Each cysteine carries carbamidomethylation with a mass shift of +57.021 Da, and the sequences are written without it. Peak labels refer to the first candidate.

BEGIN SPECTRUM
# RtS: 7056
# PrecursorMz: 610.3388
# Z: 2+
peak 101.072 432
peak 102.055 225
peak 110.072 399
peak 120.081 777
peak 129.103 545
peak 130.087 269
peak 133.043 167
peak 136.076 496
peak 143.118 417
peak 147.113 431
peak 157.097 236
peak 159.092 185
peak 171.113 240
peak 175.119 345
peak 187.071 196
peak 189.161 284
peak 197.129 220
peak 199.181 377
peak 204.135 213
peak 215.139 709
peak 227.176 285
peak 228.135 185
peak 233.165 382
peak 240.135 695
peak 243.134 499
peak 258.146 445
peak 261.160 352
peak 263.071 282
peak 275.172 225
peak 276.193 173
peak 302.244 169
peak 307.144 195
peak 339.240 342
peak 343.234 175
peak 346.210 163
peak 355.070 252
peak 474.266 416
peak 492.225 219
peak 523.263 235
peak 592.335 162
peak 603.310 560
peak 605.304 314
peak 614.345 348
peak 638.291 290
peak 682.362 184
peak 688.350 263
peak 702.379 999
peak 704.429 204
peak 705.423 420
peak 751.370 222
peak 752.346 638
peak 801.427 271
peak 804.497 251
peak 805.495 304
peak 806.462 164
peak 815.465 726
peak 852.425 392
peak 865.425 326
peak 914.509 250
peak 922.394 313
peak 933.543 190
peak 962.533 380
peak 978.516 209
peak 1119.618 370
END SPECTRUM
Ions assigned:
147.113 y1 +K
204.135 y2 +G
275.172 y3 +A
346.210 y4 +A
474.266 y6 +GA
603.310 y7 +E
702.379 y8 +V
815.465 y9 +L
962.533 y10 +F
258.146 b3 +GSL
129.103 y1-18
130.087 y1-17
240.135 b3-18
102.055 imm(E)
120.081 imm(F)
Rank 1: GSLFLVEGAAAGK 0.99
Modifications: none | Theoretical neutral mass: 1218.6608 Da | Precursor error: +1.8 ppm | Bonds covered: 9 of 12 | From protein: Phosphodiesterase (PDE11A, A0A8V0ZWY1) | Species: Gallus gallus | Measured neutral mass: 1218.663 Da | Order not shown by the fragments: G1-L3, G8-A9

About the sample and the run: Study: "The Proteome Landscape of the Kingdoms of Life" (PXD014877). Digestion was done with trypsin. Fragmentation by HCD; spectra measured on Q Exactive.